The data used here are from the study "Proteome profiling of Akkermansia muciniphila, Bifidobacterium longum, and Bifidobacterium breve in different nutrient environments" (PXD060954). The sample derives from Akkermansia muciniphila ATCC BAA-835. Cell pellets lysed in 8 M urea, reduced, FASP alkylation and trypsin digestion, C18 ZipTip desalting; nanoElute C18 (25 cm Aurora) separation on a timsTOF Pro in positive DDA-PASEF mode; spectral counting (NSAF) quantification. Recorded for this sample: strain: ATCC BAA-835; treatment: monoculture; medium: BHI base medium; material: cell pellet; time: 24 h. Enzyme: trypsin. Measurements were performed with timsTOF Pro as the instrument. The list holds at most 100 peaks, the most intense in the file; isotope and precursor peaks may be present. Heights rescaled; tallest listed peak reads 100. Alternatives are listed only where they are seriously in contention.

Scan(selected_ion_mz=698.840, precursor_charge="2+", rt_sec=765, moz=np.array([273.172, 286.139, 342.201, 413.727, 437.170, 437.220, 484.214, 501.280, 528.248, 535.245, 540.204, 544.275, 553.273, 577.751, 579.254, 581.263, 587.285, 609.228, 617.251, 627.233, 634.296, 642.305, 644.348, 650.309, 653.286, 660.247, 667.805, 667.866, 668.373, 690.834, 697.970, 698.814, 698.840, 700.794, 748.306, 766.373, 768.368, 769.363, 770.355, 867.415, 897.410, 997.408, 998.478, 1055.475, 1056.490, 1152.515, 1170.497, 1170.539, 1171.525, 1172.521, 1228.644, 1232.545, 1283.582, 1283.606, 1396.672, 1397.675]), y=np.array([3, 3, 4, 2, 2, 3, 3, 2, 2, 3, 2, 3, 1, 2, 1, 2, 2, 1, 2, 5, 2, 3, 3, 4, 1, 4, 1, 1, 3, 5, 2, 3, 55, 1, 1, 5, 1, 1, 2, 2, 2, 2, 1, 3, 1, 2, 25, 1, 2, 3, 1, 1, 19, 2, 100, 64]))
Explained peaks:
mz,ion
286.139,internal LN[+0.9840]G
342.201,b3
528.248,y9++
544.275,y4
642.305,y11++
698.840,prec++
766.373,b7
768.368,y6
897.410,y7
1055.475,y9
1170.497,y10
1232.545,b11-H2O
1283.582,y11
1396.672,prec
1397.675,prec 13C
Hits:
  LLN[+0.9840]GTEHSFYSK (firm)
Modified residues: deamidation on N3 | Calculated mass: 1395.6670 Da | Cleavages seen: 7 of 11 | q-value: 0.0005 | Source protein: Glycerol-3-phosphate acyltransferase (plsY, B2UQ95) | Position in protein: 200-211 | Taxon: Akkermansia muciniphila | Observed mass: 1395.665 Da | Residues whose order the peaks leave open: G4-T5, F9-K12